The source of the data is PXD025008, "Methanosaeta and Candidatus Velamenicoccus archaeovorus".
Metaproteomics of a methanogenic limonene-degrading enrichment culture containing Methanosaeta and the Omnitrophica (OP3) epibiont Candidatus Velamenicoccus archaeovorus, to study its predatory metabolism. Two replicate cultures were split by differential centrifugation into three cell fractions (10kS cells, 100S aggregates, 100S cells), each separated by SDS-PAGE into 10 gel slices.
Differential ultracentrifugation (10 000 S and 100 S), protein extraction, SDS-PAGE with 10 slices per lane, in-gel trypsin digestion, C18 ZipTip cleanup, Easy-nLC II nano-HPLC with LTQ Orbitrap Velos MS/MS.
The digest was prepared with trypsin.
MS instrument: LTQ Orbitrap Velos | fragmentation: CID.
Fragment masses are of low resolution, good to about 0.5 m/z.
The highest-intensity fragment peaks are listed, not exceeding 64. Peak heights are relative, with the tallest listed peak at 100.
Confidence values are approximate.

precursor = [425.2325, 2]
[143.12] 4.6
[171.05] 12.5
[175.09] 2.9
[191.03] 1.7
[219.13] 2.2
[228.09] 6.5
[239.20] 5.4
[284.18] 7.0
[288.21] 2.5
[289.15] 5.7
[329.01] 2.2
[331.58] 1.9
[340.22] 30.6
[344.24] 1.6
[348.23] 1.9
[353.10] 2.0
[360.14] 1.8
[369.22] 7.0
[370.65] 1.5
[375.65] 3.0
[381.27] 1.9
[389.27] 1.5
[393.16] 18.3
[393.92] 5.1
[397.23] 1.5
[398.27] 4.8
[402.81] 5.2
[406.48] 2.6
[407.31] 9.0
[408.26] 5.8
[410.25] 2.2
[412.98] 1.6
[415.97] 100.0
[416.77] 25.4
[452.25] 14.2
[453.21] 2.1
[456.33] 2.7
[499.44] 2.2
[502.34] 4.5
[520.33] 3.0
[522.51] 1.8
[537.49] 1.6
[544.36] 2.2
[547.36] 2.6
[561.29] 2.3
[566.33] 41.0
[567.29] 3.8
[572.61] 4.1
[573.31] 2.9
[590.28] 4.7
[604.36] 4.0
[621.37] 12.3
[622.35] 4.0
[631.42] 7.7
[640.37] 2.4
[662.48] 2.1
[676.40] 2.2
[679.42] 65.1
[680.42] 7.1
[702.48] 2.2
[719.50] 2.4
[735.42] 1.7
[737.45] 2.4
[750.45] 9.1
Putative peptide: VAINYNR
Confidence: 99%
Monoisotopic mass: 848.4505 Da; Intensity explained: 62%; Cleavages seen: 6 of 6; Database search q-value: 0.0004; Residues whose order the peaks leave open: none
Ion assignments:
[143.12] 4.6 a2+
[171.05] 12.5 b2+
[175.09] 2.9 y1+
[191.03] 1.7 ?
[219.13] 2.2 ?
[228.09] 6.5 ?
[239.20] 5.4 ?
[284.18] 7.0 b3+
[288.21] 2.5 ?
[289.15] 5.7 y2+
[329.01] 2.2 ?
[331.58] 1.9 ?
[340.22] 30.6 y5++
[344.24] 1.6 ?
[348.23] 1.9 ?
[353.10] 2.0 ?
[360.14] 1.8 ?
[369.22] 7.0 ?
[370.65] 1.5 ?
[375.65] 3.0 ?
[381.27] 1.9 ?
[389.27] 1.5 ?
[393.16] 18.3 ?
[393.92] 5.1 ?
[397.23] 1.5 ?
[398.27] 4.8 b4+
[402.81] 5.2 ?
[406.48] 2.6 ?
[407.31] 9.0 ?
[408.26] 5.8 ?
[410.25] 2.2 ?
[412.98] 1.6 ?
[415.97] 100.0 precursor-H2O++
[416.77] 25.4 ?
[452.25] 14.2 y3+
[453.21] 2.1 y3+ isotope
[456.33] 2.7 ?
[499.44] 2.2 ?
[502.34] 4.5 ?
[520.33] 3.0 ?
[522.51] 1.8 ?
[537.49] 1.6 ?
[544.36] 2.2 b5-NH3+
[547.36] 2.6 ?
[561.29] 2.3 b5+
[566.33] 41.0 y4+
[567.29] 3.8 y4+ isotope
[572.61] 4.1 ?
[573.31] 2.9 ?
[590.28] 4.7 ?
[604.36] 4.0 ?
[621.37] 12.3 ?
[622.35] 4.0 ?
[631.42] 7.7 ?
[640.37] 2.4 ?
[662.48] 2.1 ?
[676.40] 2.2 ?
[679.42] 65.1 y5+
[680.42] 7.1 y5+ isotope
[702.48] 2.2 ?
[719.50] 2.4 ?
[735.42] 1.7 ?
[737.45] 2.4 ?
[750.45] 9.1 y6+